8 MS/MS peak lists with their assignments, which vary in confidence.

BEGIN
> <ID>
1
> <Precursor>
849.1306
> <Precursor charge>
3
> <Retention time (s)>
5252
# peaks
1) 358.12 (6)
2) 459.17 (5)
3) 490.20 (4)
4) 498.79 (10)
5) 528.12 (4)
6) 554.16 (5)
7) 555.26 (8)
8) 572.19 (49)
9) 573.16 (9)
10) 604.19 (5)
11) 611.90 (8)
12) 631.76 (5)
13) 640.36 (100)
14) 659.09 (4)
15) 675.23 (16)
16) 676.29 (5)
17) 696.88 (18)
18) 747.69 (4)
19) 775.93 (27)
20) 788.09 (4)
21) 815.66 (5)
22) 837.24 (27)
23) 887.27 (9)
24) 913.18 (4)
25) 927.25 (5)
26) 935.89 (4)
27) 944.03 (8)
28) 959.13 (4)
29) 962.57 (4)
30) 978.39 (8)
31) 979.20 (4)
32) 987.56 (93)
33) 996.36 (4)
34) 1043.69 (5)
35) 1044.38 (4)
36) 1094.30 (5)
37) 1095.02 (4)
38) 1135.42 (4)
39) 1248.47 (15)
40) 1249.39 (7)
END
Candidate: (+229.16)-QTISNAC(+47.98)GTIGLIHAIANNK(+229.16)
Confidence: 85%
Could also be: anything else (15%)
Calculated monoisotopic mass: 2544.3736 Da
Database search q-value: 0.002
Matched peaks: 640.36 -> y(10)++ | 987.56 -> y(17)++ | 572.19 -> b(3) | 775.93 -> y(13)++ | 696.88 -> y(11)++ | 675.23 -> y(4) | 1248.47 -> b(10)-H2O | 498.79 -> y(7)++ or y(12)+++ | 887.27 -> y(15)++ | 573.16 -> b(3) 13C | 555.26 -> y(8)++ or b(3)-NH3 | 944.03 -> y(16)++ | 611.90 -> y(9)++ | 1249.39 -> b(10)-H2O 13C | 604.19 -> y(3) | 459.17 -> b(2) | 554.16 -> b(3)-H2O | 676.29 -> y(4) 13C | 1044.38 -> y(18)++ | 935.89 -> b(16)++ | 996.36 -> y(7) | 490.20 -> y(2) | 1135.42 -> b(9)-H2O

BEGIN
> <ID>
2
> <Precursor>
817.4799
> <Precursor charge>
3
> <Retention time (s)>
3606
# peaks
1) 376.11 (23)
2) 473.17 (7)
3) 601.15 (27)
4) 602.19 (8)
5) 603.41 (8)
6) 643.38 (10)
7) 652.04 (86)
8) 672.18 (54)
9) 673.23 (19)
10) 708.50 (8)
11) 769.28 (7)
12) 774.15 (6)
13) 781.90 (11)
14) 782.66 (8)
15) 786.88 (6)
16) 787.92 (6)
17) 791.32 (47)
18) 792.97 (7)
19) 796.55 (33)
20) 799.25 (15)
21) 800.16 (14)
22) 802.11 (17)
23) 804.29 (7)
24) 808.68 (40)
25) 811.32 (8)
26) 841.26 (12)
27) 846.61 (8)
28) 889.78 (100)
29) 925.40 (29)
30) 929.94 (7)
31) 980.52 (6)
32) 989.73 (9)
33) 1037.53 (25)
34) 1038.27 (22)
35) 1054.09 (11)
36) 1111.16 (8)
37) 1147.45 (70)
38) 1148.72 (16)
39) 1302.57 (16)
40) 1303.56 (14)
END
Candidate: (+229.16)-LEEAPPPALPPPPRPVADK(+229.16) as its M+1 isotope
Confidence: 99%
Could also be: nothing close
Calculated monoisotopic mass: 2448.4146 Da
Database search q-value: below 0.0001
Matched peaks: 889.78 -> y(15)++ | 652.04 -> y(10)++ | 1147.45 -> b(9) | 672.18 -> b(4) | 925.40 -> y(16)++ | 601.15 -> b(3) | 1037.53 -> b(18)++ | 376.11 -> y(1) | 673.23 -> b(4) 13C | 1302.57 -> y(10) | 1303.56 -> y(10) 13C | 841.26 -> y(14)++ | 1054.09 -> y(18)++ | 989.73 -> y(17)++ | 811.32 -> precursor-H2O+++ | 846.61 -> b(14)++ | 603.41 -> y(9)++ | 708.50 -> y(11)++ | 602.19 -> b(3) 13C | 769.28 -> b(5) | 473.17 -> y(2)-H2O

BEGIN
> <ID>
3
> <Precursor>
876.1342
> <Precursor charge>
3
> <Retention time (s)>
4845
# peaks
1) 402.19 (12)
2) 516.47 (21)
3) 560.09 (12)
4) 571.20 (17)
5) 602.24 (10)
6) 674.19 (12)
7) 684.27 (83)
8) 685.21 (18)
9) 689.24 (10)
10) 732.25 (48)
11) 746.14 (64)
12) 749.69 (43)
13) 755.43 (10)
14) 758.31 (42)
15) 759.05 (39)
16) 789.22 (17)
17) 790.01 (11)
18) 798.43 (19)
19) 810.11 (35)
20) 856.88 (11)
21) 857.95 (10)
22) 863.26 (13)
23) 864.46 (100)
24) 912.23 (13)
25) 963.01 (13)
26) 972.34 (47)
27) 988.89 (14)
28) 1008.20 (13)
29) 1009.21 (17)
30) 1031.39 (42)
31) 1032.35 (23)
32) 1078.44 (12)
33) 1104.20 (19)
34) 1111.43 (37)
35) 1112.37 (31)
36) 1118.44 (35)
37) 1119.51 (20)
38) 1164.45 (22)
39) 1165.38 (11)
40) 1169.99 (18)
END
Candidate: (+229.16)-DLILPN(+0.98)GGTPAGTASPASSSSLLNR
Confidence: 75%
Could also be: anything else (25%)
Matched peaks: 684.27 -> b(4) | 972.34 -> y(21)++ | 758.31 -> y(16)++ | 1031.39 -> y(10) | 1111.43 -> b(9) | 1118.44 -> y(11) | 1112.37 -> b(9) 13C | 1032.35 -> y(10) 13C | 1119.51 -> y(11) 13C | 798.43 -> b(15)++ | 685.21 -> b(4) 13C | 1169.99 -> b(23)++ | 571.20 -> b(3) | 863.26 -> y(8) | 963.01 -> y(21)-H2O++ | 674.19 -> y(14)++ | 402.19 -> y(3) | 856.88 -> y(19)-H2O++ | 602.24 -> y(5) | 689.24 -> y(6)

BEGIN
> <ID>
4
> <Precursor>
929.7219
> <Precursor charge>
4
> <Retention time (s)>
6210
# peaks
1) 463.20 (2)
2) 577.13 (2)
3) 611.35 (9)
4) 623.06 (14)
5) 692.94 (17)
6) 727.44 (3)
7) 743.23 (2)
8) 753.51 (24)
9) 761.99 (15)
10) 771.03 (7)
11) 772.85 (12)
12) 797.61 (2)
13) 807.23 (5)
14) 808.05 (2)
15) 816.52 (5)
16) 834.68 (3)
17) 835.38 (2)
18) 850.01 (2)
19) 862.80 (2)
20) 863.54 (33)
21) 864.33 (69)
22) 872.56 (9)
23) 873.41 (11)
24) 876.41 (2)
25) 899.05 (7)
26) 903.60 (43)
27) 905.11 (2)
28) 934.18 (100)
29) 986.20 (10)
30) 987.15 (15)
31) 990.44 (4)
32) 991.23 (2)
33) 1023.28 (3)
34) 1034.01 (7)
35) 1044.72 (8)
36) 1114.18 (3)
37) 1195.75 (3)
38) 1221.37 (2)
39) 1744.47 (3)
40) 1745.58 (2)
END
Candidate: (+229.16)-SLFPVVDYAYC(+57.02)SIPTYPSGQIGFM(+57.02)LC(+57.02)SK(+229.16)
Confidence: 35%
Could also be: anything else (65%)
Matched peaks: 692.94 -> b(10)++ | 987.15 -> b(7) | 623.06 -> y(3) | 772.85 -> b(11)++ | 986.20 -> y(15)++ | 611.35 -> b(9)++ | 872.56 -> b(6) or b(13)++ | 1034.01 -> y(16)-H2O++ | 1744.47 -> b(13) | 1745.58 -> b(13) 13C | 1221.37 -> b(9) | 577.13 -> b(3) | 463.20 -> y(2)

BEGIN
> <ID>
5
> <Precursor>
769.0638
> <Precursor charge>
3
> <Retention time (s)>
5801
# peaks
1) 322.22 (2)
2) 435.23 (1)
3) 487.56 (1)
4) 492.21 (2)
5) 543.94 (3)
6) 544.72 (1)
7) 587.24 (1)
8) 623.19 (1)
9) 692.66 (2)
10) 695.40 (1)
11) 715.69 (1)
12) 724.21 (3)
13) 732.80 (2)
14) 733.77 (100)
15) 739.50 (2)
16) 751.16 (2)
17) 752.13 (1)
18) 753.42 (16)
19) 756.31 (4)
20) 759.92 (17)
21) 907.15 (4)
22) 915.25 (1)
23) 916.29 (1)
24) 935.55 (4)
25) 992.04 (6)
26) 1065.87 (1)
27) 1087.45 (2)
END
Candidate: (+229.16)-QAC(+57.02)TLLGISESYQMGIFR as its M+2 isotope
Confidence: 80%
Could also be: (+229.16)-QAC(+57.02)TLLGISESYQ(+0.98)MGIFR as its M+1 isotope (10%)
Either deamidation, or the instrument picked a heavier isotope.
Matched peaks (top candidate): 543.94 -> b(8)++ | 322.22 -> y(2)

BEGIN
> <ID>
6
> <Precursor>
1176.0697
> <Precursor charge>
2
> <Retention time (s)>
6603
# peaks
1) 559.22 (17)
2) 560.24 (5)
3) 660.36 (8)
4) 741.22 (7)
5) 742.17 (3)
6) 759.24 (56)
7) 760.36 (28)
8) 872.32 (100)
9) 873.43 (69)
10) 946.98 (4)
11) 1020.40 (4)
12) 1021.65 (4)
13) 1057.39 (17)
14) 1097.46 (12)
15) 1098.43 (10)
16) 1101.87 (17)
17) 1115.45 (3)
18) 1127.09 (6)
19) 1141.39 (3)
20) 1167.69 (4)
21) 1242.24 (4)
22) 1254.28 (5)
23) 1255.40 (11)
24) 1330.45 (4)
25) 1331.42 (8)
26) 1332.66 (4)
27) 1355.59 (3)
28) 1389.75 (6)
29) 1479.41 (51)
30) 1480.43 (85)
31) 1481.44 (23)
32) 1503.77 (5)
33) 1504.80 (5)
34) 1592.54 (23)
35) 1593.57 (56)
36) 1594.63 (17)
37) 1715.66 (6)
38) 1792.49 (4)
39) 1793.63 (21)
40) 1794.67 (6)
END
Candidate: (+229.16)-ETVTVLPGASFFSSDESFAM
Confidence: 90%
Could also be: nothing close
Calculated monoisotopic mass: 2350.1242 Da
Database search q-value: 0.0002
Matched peaks: 872.32 -> b(6) | 873.43 -> b(6) 13C | 759.24 -> b(5) | 1479.41 -> y(14) | 760.36 -> b(5) 13C | 1592.54 -> y(15) | 559.22 -> b(3) | 1097.46 -> b(9) | 1098.43 -> b(9) 13C | 1331.42 -> b(11) | 660.36 -> b(4) | 741.22 -> b(5)-H2O | 1254.28 -> y(11) | 560.24 -> b(3) 13C | 1020.40 -> y(9) | 1792.49 -> y(17) | 742.17 -> b(5)-H2O 13C

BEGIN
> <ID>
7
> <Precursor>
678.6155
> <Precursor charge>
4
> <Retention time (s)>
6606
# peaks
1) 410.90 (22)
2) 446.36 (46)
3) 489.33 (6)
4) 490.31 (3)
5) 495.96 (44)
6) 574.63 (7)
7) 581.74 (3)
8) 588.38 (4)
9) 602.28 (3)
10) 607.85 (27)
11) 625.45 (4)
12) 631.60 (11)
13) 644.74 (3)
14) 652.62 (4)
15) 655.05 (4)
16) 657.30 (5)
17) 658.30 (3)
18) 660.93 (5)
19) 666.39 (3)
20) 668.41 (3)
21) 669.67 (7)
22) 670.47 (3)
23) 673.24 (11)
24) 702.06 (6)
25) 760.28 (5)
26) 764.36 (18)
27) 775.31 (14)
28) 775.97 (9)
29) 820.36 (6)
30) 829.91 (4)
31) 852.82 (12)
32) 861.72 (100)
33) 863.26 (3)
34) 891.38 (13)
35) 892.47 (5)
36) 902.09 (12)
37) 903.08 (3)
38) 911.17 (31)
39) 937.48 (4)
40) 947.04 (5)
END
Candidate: (+229.16)-GDSALFAVN(+0.98)GFNILVDGGSDRK(+229.16)
Confidence: 80%
Could also be: (+229.16)-GDSALFAVNGFN(+0.98)ILVDGGSDRK(+229.16) (10%)
The fragments leave the site open.
Matched peaks (top candidate): 861.72 -> y(14)++ | 446.36 -> b(7)++ | 495.96 -> b(8)++ | 911.17 -> y(15)++ | 607.85 -> y(15)+++ | 410.90 -> b(6)++ | 775.31 -> y(12)++ | 891.38 -> b(7) | 852.82 -> y(14)-H2O++ or y(14)-NH3++ | 902.09 -> y(15)-H2O++ | 673.24 -> b(5) | 631.60 -> y(16)+++ | 489.33 -> b(3) | 702.06 -> y(11)++ | 820.36 -> b(6) | 892.47 -> b(7) 13C

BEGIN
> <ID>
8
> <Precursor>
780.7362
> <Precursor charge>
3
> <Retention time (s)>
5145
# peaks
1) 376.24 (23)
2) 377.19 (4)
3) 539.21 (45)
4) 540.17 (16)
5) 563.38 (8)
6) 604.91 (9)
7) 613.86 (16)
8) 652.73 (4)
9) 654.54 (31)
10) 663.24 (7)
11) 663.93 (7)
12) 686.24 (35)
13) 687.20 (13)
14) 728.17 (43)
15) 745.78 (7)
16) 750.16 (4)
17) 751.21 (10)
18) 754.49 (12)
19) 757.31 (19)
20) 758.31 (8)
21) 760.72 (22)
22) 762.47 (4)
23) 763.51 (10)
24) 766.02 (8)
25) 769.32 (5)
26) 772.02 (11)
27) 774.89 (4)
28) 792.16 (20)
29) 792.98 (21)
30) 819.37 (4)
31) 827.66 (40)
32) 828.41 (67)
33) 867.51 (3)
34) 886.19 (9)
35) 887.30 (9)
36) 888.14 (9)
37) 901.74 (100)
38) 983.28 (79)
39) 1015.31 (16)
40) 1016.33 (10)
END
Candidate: (+229.16)-N(+0.98)HGMVALGDTVEEAFYK(+229.16)
Confidence: 95%
Could also be: nothing close
Calculated monoisotopic mass: 2339.1873 Da
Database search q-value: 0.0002
Matched peaks: 901.74 -> y(14)++ or b(15)++ | 983.28 -> b(16)++ | 539.21 -> y(2) or b(3) | 728.17 -> b(12)++ | 827.66 -> b(14)++ | 686.24 -> y(3) | 376.24 -> y(1) | 792.16 -> b(13)++ | 757.31 -> y(4) | 613.86 -> b(10)++ | 1015.31 -> y(6) | 687.20 -> y(3) 13C | 1016.33 -> y(6) 13C | 751.21 -> b(5)-H2O or y(11)++ | 604.91 -> b(10)-H2O++ | 886.19 -> y(5) | 758.31 -> y(4) 13C | 563.38 -> b(9)++ | 663.24 -> b(11)++ | 769.32 -> b(5) | 377.19 -> y(1) 13C | 774.89 -> precursor-H2O+++

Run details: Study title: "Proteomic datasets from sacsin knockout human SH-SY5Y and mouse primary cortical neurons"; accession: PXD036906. Sample organism: Mus musculus. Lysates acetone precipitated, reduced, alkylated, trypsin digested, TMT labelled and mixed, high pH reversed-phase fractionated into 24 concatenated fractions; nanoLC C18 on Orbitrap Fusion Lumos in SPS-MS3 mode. Peptides were generated by digestion with trypsin. Fragmented using CID. The fragment scans are low resolution (about ±0.5 m/z).